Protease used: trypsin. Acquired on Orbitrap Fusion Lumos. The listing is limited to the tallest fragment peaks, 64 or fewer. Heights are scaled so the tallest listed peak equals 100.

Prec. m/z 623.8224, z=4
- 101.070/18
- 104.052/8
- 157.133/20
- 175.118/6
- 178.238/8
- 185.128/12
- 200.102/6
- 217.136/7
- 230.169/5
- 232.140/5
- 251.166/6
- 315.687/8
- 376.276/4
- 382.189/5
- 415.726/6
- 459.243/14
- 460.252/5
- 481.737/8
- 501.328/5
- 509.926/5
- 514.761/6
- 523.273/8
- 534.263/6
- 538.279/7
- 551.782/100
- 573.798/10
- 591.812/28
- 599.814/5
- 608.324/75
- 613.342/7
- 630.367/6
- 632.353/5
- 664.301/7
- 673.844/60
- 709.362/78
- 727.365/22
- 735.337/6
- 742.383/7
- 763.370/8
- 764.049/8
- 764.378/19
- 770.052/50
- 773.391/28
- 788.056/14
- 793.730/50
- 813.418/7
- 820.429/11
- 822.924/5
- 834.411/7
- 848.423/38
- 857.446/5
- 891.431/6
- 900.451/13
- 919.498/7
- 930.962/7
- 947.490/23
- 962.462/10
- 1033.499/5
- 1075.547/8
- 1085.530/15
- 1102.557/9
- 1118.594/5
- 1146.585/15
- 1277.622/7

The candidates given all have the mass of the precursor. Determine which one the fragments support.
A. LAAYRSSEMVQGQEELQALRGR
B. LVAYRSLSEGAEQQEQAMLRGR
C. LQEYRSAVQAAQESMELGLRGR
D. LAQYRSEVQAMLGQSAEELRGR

D, peptide LAQYRSEVQAMLGQSAEELRGR.

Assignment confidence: 99%
Peak labels: 101.070 Q immonium, 104.052 M immonium, 157.133 a2, 175.118 y1, 185.128 b2, 200.102 AQ internal, 232.140 y2, 251.166 y4++, 315.687 y5++, 415.726 y7++, 459.243 y8++, 501.328 y4, 514.761 y9-NH3++, 523.273 y9++, 538.279 b9++, 551.782 y10++, 573.798 b10++, 599.814 y11-NH3++, 608.324 y11++, 613.342 y5-NH3, 630.367 y5, 632.353 b5, 673.844 y12++, 709.362 y13++, 727.365 y19+++, 742.383 y6-NH3, 770.052 y20+++, 773.391 y14++, 793.730 y21+++, 813.418 y7-NH3, 820.429 a7, 822.924 y15++, 848.423 b7, 900.451 y8-NH3, 919.498 a8, 930.962 y17++, 947.490 b8, 1075.547 b9, 1085.530 y10-NH3, 1102.557 y10, 1118.594 a10, 1146.585 b10, 1277.622 b11